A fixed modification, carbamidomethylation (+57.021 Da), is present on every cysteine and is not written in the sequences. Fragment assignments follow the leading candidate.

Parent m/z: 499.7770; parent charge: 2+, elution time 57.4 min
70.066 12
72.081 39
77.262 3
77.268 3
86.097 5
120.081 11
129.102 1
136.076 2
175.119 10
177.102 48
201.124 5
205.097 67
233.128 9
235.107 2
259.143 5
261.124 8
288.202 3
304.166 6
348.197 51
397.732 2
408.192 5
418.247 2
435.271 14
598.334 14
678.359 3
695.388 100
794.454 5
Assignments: 70.07 is imm P | 72.08 is imm V | 86.10 is imm L/I | 120.08 is imm F | 136.08 is imm Y | 175.12 is y1 | 177.10 is a2 | 205.10 is b2 | 233.13 is int PY-CO | 261.12 is int PY | 288.20 is y2 | 304.17 is b3 | 348.20 is y5 2+ | 397.73 is y6 2+ | 408.19 is int PYF | 418.25 is y3-NH3 | 435.27 is y3 | 598.33 is y4 | 678.36 is y5-NH3 | 695.39 is y5 | 794.45 is y6
Peptide matches:
1. GFVPYFLR: 99%
Modified residues: none; Elemental formula: C51H71N11O10; Calculated mass: 997.5385 Da; Precursor error: +0.9 ppm; Cleavages seen: 6 of 7; Organism: Psylliodes chrysocephalus; Neutral mass: 997.539 Da

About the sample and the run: This sample is of Psylliodes chrysocephalus origin. Recorded for this sample: material: whole body, adult females (pool of 4). The protease used was trypsin. Fragmentation by HCD; spectra measured on Q Exactive.